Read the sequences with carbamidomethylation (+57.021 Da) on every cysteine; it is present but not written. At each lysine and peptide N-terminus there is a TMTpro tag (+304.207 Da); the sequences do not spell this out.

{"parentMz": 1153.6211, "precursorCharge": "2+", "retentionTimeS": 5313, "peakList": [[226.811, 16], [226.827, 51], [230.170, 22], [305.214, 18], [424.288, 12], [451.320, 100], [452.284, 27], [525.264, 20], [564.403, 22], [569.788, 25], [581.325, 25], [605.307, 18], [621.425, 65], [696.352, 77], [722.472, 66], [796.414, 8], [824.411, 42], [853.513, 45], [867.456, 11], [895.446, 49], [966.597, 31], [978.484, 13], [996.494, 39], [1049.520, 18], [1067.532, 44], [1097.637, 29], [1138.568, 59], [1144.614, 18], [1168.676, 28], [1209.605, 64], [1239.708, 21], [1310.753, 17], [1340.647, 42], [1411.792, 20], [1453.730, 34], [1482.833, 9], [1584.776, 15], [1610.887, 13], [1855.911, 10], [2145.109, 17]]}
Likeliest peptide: FEDQATAAAMLMTGIK, 99%
Modifications: only the fixed ones; Formula: C89[13C]14H170N20[15N]4O30S2; Theoretical neutral mass: 2305.2307 Da; Mass error: -1.3 ppm; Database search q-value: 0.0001; Source protein: ATP synthase subunit beta (atpD, Q6MGM7); Residues: 122-137; Observed mass: 2305.228 Da; Stretches of unproven order: none
Peak assignments:
451.320	y1 +K
564.403	y2 +I
621.425	y3 +G
722.472	y4 +T
853.513	y5 +M
966.597	y6 +L
1097.637	y7 +M
1168.676	y8 +A
1239.708	y9 +A
1310.753	y10 +A
1411.792	y11 +T
1482.833	y12 +A
1610.887	y13 +Q
452.284	b1 +F
581.325	b2 +E
696.352	b3 +D
824.411	b4 +Q
895.446	b5 +A
996.494	b6 +T
1067.532	b7 +A
1138.568	b8 +A
1209.605	b9 +A
1340.647	b10 +M
1453.730	b11 +L
1584.776	b12 +M
1855.911	b15 +TGI
978.484	b6-18
1049.520	b7-18
424.288	a1
796.414	a4
867.456	a5
1144.614	precursor-18^2
305.214	intact tag

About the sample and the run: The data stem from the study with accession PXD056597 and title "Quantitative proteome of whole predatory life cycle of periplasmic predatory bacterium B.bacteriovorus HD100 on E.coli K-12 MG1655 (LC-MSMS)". The sample is from Bdellovibrio bacteriovorus HD100. Conditions of this sample: strain: HD100 and K-12 MG1655; material: cell pellet; genotype: wild type; medium: Ca/HEPES buffer. Proteins were cut into peptides with trypsin. Source instrument: Orbitrap Fusion Lumos.